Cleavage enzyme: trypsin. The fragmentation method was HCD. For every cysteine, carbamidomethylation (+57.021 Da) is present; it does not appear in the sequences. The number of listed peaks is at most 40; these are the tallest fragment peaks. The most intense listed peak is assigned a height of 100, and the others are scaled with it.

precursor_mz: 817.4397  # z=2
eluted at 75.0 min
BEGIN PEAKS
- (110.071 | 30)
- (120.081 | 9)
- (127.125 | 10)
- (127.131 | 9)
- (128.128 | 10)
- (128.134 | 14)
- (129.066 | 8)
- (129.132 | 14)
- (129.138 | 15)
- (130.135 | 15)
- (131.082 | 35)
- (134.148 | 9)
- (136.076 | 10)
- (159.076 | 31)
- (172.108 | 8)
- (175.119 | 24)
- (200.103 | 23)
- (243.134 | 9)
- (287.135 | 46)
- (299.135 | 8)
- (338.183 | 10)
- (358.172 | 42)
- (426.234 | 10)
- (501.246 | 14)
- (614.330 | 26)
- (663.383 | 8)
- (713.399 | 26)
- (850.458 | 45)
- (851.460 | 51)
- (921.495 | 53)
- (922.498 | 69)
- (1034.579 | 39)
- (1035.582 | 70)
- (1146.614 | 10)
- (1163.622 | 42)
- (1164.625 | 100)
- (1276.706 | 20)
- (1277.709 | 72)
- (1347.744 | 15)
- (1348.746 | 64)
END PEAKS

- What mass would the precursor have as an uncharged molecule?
  1632.865 Da, where the mass equals 2 times (m/z − 1.00728).

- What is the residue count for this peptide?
  It has 14 residues.

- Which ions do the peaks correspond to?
  y1 +R = 175.119 | y2 +Y = 338.183 | y3 +Y = 501.246 | y4 +L = 614.330 | y5 +V = 713.399 | y6 +H = 850.458 | y8 +LA = 1034.579 | y9 +E = 1163.622 | y10 +L = 1276.706 | y11 +A = 1347.744 | b2 +SA = 159.076 | b3 +Q = 287.135 | b4 +A = 358.172 | a2 = 131.082 | int AQ-CO = 172.108 | int AQ = 200.103 | int LE = 243.134 | Imm-H = 110.071 | Imm-Y = 136.076

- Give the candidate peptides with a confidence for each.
  SAQALELAHVLYYR (99%)

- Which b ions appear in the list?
  b2, b3 and b4.

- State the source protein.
  Transmembrane protein 143 (Tmem143, Q8VD26, Mus musculus), residues 329 to 342.